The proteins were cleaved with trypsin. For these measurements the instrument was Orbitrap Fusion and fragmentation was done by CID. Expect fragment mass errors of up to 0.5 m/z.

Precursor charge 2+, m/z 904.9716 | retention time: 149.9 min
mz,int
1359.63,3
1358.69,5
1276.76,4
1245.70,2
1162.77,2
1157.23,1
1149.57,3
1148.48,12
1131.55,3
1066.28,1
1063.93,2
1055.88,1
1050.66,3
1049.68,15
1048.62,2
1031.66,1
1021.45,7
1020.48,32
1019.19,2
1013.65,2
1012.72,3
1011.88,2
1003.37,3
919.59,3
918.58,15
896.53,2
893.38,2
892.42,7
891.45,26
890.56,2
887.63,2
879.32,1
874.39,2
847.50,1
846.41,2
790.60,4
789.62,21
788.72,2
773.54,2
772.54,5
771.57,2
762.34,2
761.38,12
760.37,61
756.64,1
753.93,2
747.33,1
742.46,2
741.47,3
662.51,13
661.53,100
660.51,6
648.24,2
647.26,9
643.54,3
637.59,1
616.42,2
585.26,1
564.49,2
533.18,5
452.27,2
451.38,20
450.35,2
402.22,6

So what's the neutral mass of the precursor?
It is 1807.929 Da, since (m/z − 1.00728) × 2 gives that value.

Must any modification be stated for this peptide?
Yes: acetylation on the N-terminus and a TMTpro tag on K12.

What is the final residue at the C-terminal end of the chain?
Lysine, i.e. K.

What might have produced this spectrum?
1. [Acetyl]-MEVMNLMEQPIK[TMTpro] (99%)

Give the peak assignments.
b3 at 402.22, y1 at 451.38, y1 M+1 at 452.27, b4 at 533.18, y2 at 564.49, y3-18 at 643.54, b5 at 647.26, b5 M+1 at 648.24, y3 at 661.53, y3 M+1 at 662.51, y10^2 at 753.93, b6 at 760.37, b6 M+1 at 761.38, y4-18 at 771.57, y4-17 at 772.54, y4-17 M+1 at 773.54, y4 at 789.62, y4 M+1 at 790.60, b7 at 891.45, b7 M+1 at 892.42, y5 at 918.58, y5 M+1 at 919.59, b8-17 at 1003.37, b8 at 1020.48, b8 M+1 at 1021.45, y6 at 1049.68, y6 M+1 at 1050.66, b9-17 at 1131.55, b9 at 1148.48, b9 M+1 at 1149.57, y8 at 1276.76, b11 at 1358.69, b11 M+1 at 1359.63

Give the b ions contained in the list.
b3, b4, b5, b6, b7, b8, b9 and b11.

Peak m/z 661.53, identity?
m/z 661.53, ion y3, the last 3 residues (PIK), charge 1+.

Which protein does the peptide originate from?
Junction plakoglobin (JUP, P14923), residues 1 to 12.